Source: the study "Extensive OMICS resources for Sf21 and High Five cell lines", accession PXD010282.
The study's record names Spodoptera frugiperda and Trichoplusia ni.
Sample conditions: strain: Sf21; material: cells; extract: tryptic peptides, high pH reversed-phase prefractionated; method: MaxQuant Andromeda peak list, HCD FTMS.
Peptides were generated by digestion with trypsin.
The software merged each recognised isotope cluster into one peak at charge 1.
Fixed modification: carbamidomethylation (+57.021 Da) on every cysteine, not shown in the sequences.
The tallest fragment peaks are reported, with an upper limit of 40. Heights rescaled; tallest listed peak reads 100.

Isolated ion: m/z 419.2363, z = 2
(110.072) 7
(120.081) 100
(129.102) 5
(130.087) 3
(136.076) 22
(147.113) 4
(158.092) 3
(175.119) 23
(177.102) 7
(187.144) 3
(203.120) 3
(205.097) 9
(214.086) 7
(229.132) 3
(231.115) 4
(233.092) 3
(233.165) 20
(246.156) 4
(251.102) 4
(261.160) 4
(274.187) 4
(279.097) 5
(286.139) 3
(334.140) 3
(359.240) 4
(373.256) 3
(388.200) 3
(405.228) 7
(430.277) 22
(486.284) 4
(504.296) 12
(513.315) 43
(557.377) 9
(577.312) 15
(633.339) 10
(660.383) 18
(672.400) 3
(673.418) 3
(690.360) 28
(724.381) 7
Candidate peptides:
#1 LFM(ox)AIAR [0.99]
Elemental formula: C38H64N10O9S | Theoretical neutral mass: 836.4578 Da | Intensity explained: 60% | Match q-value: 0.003 | Measured neutral mass: 836.458 Da
Fragment assignments: Imm-F at 120.081; y1-NH3 at 158.092; y1 at 175.119; y2-NH3 at 229.132; a2 at 233.165; y2 at 246.156; b2 at 261.160; y3 at 359.240; y4 at 430.277; y5-CH4SO at 513.315; y5 at 577.312; y6-CH4SO at 660.383; y6 at 724.381